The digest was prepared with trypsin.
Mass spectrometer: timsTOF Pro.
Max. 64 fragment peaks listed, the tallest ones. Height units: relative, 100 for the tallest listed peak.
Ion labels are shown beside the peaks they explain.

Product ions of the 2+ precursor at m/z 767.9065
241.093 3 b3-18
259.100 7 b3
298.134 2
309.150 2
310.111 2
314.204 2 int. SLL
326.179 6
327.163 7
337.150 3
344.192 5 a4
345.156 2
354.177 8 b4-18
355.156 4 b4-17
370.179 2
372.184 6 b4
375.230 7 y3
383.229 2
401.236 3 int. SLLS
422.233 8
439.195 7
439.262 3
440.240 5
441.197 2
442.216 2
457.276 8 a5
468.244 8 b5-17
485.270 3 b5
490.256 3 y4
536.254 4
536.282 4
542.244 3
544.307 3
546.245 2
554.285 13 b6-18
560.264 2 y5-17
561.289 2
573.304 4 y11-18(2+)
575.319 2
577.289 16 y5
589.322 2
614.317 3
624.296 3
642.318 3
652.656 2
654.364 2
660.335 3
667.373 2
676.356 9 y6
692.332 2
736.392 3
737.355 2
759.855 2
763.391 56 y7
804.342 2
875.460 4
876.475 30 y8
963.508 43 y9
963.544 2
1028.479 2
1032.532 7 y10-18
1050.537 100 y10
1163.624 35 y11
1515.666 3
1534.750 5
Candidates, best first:
1. GNSLLSSISVSDLSR (99%)
Modifications: none; Chemical formula: C63H111N19O25; Intensity explained: 76%; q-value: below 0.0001; Neutral mass: 1533.798 Da